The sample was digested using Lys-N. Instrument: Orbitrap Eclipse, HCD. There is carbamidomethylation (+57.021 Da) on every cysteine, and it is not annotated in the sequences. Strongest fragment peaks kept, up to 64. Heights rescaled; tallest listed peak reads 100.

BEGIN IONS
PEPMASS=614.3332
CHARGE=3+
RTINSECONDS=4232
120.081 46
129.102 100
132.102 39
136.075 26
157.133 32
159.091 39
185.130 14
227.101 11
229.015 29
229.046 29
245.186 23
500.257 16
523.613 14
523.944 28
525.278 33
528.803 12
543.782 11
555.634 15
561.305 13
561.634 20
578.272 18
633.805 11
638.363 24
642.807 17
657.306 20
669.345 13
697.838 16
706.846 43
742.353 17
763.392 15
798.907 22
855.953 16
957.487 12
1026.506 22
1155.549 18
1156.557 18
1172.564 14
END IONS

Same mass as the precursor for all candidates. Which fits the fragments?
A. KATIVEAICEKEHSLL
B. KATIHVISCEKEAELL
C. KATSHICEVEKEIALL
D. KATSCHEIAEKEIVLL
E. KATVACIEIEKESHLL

Answer: C (KATSHICEVEKEIALL).

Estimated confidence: near certain
Assignments:
132.102: y1+
245.186: y2+
525.278: b5+
638.363: b6+
1026.506: b9+
1155.549: b10+
578.272: b10++
706.846: b12++
763.392: b13++
798.907: b14++
633.805: b11-NH3++
697.838: b12-H2O++
1156.557: b10+ isotope